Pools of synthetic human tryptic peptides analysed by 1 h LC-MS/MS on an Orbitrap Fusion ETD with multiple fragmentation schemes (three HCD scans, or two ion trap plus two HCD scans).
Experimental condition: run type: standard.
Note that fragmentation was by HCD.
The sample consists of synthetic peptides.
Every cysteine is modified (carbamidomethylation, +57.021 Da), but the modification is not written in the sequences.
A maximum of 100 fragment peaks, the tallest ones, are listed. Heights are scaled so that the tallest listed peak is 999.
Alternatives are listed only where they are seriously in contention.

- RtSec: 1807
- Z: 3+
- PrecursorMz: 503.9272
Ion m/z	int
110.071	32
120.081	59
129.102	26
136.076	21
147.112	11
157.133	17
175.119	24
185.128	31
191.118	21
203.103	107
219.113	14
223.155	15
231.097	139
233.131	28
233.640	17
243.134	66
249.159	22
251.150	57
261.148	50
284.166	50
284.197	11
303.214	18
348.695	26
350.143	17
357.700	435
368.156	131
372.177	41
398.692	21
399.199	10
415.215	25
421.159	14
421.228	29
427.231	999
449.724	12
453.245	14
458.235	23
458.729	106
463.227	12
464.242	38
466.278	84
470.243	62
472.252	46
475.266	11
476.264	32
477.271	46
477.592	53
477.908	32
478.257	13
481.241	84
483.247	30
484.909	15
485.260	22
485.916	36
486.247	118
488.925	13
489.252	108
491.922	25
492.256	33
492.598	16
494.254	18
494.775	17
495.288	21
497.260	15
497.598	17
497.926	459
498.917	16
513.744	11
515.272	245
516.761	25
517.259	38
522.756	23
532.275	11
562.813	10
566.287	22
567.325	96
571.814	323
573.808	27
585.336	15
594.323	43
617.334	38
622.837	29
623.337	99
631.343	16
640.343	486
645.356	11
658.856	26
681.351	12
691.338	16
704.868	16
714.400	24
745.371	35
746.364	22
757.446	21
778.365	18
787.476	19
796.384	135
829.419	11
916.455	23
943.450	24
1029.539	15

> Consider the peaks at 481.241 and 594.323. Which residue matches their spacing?
The separation is 113.082, consistent with leucine or isoleucine (L/I) at residue mass 113.084.

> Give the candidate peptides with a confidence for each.
TEHLLSDFTYKR
Confidence in the match: very strong
Alternative assignments: -

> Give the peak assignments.
- y1 +R, 175.119
- y2 +K, 303.214
- y3 +Y, 466.278
- y3++, 233.640
- y4 +T, 567.325
- y4++, 284.166
- y5 +F, 714.400
- y5++, 357.700
- y6 +D, 829.419
- y6++, 415.215
- y7 +S, 916.455
- y7++, 458.729
- y8 +L, 1029.539
- y8++, 515.272
- y9++ +L, 571.814
- y10++ +H, 640.343
- y10+++, 427.231
- y11++ +E, 704.868
- y11+++, 470.243
- b2 +TE, 231.097
- b3 +H, 368.156
- b4 +L, 481.241
- b5 +L, 594.323
- b6 +S, 681.351
- b7 +D, 796.384
- b7++, 398.692
- b8 +F, 943.450
- b9++ +T, 522.756
- y5-H2O++, 348.695
- y7-H2O++, 449.724
- y9-H2O++, 562.813
- y10-H2O++, 631.343
- b3-H2O, 350.143
- b4-H2O, 463.227
- b7-H2O, 778.365
- b9-H2O++, 513.744
- a2, 203.103
- a4, 453.245
- prec-H2O+++, 497.926
- HL-CO internal, 223.155
- HL internal, 251.150
- immonium H, 110.071
- immonium F, 120.081
- immonium Y, 136.076